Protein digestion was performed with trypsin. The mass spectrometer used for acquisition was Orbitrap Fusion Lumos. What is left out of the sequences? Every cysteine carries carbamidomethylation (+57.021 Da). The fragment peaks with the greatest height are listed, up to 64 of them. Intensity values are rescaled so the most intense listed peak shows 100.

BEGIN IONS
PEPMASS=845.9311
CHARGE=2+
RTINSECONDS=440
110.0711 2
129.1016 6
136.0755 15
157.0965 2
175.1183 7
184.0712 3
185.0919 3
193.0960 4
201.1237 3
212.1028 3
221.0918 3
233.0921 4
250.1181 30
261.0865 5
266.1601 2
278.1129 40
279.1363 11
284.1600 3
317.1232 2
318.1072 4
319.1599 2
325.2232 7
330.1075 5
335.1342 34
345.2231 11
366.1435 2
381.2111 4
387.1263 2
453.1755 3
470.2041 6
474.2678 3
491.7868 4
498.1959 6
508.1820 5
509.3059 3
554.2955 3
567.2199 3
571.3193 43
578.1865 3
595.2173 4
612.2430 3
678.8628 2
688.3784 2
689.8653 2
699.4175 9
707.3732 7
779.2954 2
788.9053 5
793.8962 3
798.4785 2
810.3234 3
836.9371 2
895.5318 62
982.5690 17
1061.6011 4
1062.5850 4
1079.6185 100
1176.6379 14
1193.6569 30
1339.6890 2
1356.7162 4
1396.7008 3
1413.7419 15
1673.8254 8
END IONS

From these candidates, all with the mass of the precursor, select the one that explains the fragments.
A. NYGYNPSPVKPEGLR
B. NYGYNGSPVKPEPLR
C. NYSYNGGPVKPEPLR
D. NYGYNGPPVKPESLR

A. Matched b and y fragment ions: 20 for A, 12 for B, 5 for C and 12 for D.

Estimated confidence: 0.99
Assigned peaks: 136.0755: imm. Y, 157.0965: internal PS-CO, 175.1183: y1, 185.0919: internal PS, 193.0960: internal YG-CO, 212.1028: internal NP, 221.0918: internal YG, 250.1181: a2, 261.0865: b2-NH3, 278.1129: b2, 284.1600: internal SPV, 317.1232: b3-H2O, 318.1072: b3-NH3, 325.2232: internal PVK, 335.1342: b3, 345.2231: y3, 381.2111: internal PSPV, 470.2041: a4, 474.2678: y4, 491.7868: y9^2, 498.1959: b4, 509.3059: internal PSPVK, 554.2955: y5-NH3, 571.3193: y5, 595.2173: b5-NH3, 612.2430: b5, 678.8628: y12^2, 699.4175: y6, 707.3732: y13^2, 779.2954: b7-NH3, 788.9053: y14^2, 798.4785: y7, 895.5318: y8, 982.5690: y9, 1061.6011: y10-H2O, 1062.5850: y10-NH3, 1079.6185: y10, 1176.6379: y11-NH3, 1193.6569: y11, 1339.6890: y12-NH3, 1356.7162: y12, 1396.7008: y13-NH3, 1413.7419: y13